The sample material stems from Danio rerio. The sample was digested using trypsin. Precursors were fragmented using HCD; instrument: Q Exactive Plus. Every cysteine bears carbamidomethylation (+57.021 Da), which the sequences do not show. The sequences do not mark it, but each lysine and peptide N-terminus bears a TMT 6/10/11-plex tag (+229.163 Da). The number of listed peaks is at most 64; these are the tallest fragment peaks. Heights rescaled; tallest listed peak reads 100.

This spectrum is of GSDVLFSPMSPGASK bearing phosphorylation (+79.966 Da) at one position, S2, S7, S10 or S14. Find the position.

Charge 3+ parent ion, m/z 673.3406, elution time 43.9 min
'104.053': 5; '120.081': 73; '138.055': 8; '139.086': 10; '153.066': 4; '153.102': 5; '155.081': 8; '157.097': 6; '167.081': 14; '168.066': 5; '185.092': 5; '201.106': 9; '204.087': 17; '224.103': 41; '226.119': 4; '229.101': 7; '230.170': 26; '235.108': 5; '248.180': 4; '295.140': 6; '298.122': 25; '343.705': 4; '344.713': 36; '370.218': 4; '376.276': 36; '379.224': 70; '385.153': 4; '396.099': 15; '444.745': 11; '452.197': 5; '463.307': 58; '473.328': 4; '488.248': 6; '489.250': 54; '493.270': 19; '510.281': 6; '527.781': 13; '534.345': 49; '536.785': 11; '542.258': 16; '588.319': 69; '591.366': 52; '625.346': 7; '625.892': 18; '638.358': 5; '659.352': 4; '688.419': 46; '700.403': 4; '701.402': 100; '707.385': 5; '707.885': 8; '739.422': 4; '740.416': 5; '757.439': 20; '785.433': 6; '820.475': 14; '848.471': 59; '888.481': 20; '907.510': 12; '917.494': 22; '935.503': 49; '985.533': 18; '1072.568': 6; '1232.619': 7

S10 is the modified position, so the peptide reads GSDVLFSPMS[Phospho]PGASK. Checked against y8^2 at 542.258 and b7 at 935.503: S10 fits, no fit for S7. The observation of y2 at 463.307, y3 at 534.345 and y4 at 591.366 is consistent with S10 and inconsistent with S14. Take b4 at 588.319, b5 at 701.402 and b6 at 848.471: this evidence fits S10 and not S2.

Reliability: 99%
Assignments:
- y1, 376.28
- y2, 463.31
- y3, 534.35
- y4, 591.37
- y5, 688.42
- y5^2, 344.71
- y8^2, 542.26
- b3, 489.25
- b4, 588.32
- b5, 701.40
- b6, 848.47
- b7, 935.50
- y6-H3PO4, 757.44
- y6-H3PO4^2, 379.22
- y7-H3PO4, 888.48
- y7-H3PO4^2, 444.75
- y8-H3PO4, 985.53
- y8-H3PO4^2, 493.27
- y9-H3PO4, 1072.57
- y9-H3PO4^2, 536.79
- b7-H2O, 917.49
- b10-H3PO4, 1232.62
- a6, 820.48
- a7, 907.51
- int PG, 155.08
- int SP-CO, 157.10
- int SP-H2O, 167.08
- int SP, 185.09
- int PM-CO, 201.11
- int PGA, 226.12
- int PM, 229.10
- int FS, 235.11
- int PMS[Phospho], 396.10
- imm. M, 104.05
- imm. F, 120.08
- whole tag, 230.17